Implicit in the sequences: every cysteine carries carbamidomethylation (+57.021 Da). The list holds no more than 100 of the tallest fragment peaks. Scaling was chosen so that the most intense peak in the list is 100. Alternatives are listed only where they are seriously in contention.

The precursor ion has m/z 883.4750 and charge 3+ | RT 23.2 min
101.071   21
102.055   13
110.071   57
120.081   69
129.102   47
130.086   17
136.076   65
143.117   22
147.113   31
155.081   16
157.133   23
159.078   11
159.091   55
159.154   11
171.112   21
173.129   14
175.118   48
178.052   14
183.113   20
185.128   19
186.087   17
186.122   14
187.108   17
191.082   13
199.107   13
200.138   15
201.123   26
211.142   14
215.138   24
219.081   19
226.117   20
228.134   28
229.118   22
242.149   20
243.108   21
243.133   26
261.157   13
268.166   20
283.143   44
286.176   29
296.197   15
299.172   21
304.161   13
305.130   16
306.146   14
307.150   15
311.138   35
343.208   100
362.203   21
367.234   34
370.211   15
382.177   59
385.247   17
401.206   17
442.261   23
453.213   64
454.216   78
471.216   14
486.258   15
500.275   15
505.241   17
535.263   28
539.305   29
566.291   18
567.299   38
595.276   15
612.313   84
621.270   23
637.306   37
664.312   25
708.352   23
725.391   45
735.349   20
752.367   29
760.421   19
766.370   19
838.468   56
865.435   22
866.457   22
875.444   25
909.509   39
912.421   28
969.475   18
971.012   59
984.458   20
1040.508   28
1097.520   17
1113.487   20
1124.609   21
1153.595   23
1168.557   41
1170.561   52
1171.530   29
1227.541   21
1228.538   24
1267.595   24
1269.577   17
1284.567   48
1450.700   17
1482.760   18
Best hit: TVFHLGVTEADLNGATLAIIPGDPAR, 90%
Modifications: none | Formula: C118H190N32O37 | Theoretical neutral mass: 2647.3970 Da | Bonds covered: 9 of 25 | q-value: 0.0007 | From protein: Uridine phosphorylase (VC_1034, Q9KT71) | Protein positions: 9-34 | Observed mass: 2647.403 Da | Order not fixed by the main ion series: T1-V2, F3-H4, L5-D11, L12-L17, P21-D23, P24-A25
Peak identities: 102.055 (imm. E); 110.071 (imm. H); 120.081 (imm. F); 173.129 (a2); 175.118 (y1); 183.113 (b2-H2O); 201.123 (b2); 243.108 (int NGA); 243.133 (b4 2+); 268.166 (int IPG); 286.176 (int ATL); 343.208 (y3); 595.276 (y6-NH3); 612.313 (y6); 725.391 (y7); 838.468 (y8); 909.509 (y9); 1153.595 (b23 2+); 1170.561 (b11)

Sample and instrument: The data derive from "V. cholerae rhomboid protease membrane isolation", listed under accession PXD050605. This sample is of Vibrio cholerae O1 biovar El Tor str. N16961 origin. Cells lysed by French Press, membranes pelleted by ultracentrifugation, SDS-PAGE gel cut into 10 bands, in-gel trypsin digestion, nanoLC-MS/MS on Orbitrap Fusion Lumos, data-dependent acquisition. Sample details: strain: N16961; material: membrane fraction; fraction: gel band 10. Protease: trypsin. The data come from Orbitrap Fusion Lumos.